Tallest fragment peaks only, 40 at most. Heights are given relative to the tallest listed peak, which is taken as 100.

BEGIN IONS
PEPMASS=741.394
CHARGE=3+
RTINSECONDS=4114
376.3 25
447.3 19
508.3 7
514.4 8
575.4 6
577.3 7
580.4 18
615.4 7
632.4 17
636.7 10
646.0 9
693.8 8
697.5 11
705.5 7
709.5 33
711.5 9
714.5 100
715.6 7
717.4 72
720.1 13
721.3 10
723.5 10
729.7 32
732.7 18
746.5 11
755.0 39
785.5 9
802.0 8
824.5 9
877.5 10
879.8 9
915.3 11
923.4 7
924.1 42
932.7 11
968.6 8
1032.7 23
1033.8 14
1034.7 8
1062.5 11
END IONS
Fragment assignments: y1 +K(tmt) at 376.3, y2 +A at 447.3, y3 +Q at 575.4, y4 +G at 632.4, y5 +N at 746.5, y7 +SV at 932.7, y12++ at 755.0, b3 +(tmt)-VNA at 514.4, b5 +TV at 714.5, b9++ at 580.4, b10++ +M at 646.0, b14++ at 824.5, b16++ +QA at 924.1, b5-NH3 or y11-H2O++ at 697.5, b5 isotope at 715.6
Best candidate: (tmt)-VNATVPSNM(ox)MSVNGQAK(tmt), 0.75; (tmt)-VNATVPSNMM(ox)SVNGQAK(tmt), 0.20
Source protein: Golgi resident protein GCP60 (ACBD3, Q9H3P7) | Neutral mass: 2221.160 Da

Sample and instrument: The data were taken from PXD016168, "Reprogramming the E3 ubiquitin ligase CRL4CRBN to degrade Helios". This one is from Homo sapiens. Digestion protease: trypsin. The spectra come from Orbitrap Fusion Lumos, and fragmentation was by CID. Fragment tolerance: 0.5 m/z.